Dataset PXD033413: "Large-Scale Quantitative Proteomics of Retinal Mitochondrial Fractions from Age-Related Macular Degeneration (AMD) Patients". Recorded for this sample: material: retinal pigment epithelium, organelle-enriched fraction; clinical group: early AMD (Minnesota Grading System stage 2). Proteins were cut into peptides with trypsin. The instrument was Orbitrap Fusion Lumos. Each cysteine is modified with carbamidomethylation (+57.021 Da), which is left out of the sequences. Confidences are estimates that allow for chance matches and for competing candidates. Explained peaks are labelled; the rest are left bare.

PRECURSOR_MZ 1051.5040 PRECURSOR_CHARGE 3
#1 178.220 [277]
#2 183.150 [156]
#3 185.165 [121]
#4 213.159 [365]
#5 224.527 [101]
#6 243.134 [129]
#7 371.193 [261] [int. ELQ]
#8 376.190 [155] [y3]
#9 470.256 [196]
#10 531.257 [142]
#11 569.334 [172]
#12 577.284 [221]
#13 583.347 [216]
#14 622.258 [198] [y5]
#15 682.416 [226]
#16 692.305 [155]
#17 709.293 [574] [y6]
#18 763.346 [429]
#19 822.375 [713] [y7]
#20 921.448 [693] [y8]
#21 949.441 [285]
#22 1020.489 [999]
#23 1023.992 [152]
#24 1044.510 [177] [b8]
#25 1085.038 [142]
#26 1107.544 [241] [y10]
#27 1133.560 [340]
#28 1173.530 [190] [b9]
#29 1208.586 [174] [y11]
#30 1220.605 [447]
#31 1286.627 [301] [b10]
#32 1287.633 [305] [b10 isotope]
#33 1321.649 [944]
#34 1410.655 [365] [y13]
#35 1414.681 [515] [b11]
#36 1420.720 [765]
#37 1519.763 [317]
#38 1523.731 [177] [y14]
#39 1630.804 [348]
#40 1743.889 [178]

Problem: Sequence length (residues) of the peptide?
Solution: Length: 27 residues.

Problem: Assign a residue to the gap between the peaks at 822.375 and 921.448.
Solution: Delta = 99.073; match: valine (V) (residue mass 99.068).

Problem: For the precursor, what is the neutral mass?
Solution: From (m/z − 1.00728) × 3 we get 3151.490 Da.

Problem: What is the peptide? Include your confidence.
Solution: (-17.03)-QLYEEEIRELQSQISDTSVVLSMDNSR
Reliability: 99%

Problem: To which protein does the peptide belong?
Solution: Keratin, type II cytoskeletal 8 (KRT8, P05787), residues 226 to 252.

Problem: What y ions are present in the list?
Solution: y3, y5, y6, y7, y8, y10, y11, y13 and y14.

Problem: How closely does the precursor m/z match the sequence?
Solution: Calculation gives m/z 1051.5066, hence an error of -2.5 ppm.

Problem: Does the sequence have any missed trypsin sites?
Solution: It contains 1, located after R8.